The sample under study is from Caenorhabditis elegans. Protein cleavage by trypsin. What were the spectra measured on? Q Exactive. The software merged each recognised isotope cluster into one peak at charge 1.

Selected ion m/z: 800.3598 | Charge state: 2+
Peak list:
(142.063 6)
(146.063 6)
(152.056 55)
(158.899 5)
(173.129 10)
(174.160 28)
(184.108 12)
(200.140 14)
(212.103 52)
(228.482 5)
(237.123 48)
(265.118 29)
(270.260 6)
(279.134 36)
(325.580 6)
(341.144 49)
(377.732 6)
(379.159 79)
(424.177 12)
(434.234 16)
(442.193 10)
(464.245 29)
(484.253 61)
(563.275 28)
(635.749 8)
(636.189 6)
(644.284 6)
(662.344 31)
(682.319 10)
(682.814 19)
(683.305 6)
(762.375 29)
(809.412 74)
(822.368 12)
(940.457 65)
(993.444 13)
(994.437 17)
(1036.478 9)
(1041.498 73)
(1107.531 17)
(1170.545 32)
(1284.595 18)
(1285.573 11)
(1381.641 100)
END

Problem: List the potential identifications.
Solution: MSPNETMFVESTAR, almost certain

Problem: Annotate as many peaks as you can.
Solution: 184.108 is int(PN-CO) | 212.103 is int(PN) | 341.144 is int(PNE) | 434.234 is y4 | 442.193 is int(PNET) | 563.275 is y5 | 662.344 is y6 | 682.319 is y12-H2O++ | 682.814 is y12-NH3++ | 809.412 is y7 | 940.457 is y8 | 1041.498 is y9 | 1170.545 is y10 | 1284.595 is y11 | 1381.641 is y12

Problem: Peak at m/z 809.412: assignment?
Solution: m/z 809.412 corresponds to y7, i.e. the last 7 residues (FVESTAR), charge 1+.

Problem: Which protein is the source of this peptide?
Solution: Ras-related GTP-binding protein C (ragc-1, G5EGB3), residues 50 to 63.

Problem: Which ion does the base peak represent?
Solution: m/z 1381.641, ion y12, the last 12 residues (PNETMFVESTAR), charge 1+.

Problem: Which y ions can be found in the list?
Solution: y4, y5, y6, y7, y8, y9, y10, y11 and y12.